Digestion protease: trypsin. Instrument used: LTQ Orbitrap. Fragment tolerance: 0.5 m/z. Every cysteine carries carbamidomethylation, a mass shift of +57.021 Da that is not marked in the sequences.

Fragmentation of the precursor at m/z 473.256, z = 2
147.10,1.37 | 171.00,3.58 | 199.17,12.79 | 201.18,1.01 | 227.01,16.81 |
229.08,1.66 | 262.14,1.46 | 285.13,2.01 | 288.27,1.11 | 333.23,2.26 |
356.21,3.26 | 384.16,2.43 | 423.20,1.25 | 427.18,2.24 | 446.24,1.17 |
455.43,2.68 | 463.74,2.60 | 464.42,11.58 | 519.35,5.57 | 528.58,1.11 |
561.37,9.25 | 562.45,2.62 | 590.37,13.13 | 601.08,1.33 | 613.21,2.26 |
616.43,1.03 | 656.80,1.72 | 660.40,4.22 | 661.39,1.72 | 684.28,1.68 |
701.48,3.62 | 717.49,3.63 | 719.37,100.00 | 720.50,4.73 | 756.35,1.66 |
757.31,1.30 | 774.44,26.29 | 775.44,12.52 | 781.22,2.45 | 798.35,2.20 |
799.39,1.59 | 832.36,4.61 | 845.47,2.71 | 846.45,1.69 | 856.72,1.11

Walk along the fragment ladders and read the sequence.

Since the precursor at m/z 473.256 has charge 2+, its neutral mass is 944.497 Da.

In the y series, reading runs from the C-terminus and begins at water plus a proton (19.018):
y? 333.23: +314.21 = maybe K/Q + W; order not shown
y? 519.35: +186.12 = W
y? 590.37: +71.02 = A
y? 719.37: +129.00 = E
y? 832.36: +112.99 = L/I
Delta (MH+ - last y): 113.14 = L/I

b ladder, starting at 1.007 for a proton, read from the N-terminus:
b2 227.01: +226.00 = maybe E + P, or L/I + L/I; order not shown
b3 356.21: +129.20 = E
b4 427.18: +70.97 = A
b5 613.21: +186.03 = W
Last b ion to whole peptide (MH+, less water): 314.28 = maybe K/Q + W; order not shown

Putting the steps together: LLEAW(314.21 Da). This is not a full sequence. L = Leu or Ile.

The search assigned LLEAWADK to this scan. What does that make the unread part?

Gap 314.21 -> ADK (314.159)
Calculated mass 944.497 Da; observed 944.497 Da.

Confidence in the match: 99%
What each peak is:
ion	m/z
a2	199.17
b2	227.01
y3	333.23
b3	356.21
b4	427.18
precursor-18(2+)	464.42
y4	519.35
y5	590.37
b5	613.21
y6-18	701.48
y6	719.37
y6 M+1	720.50
y7	832.36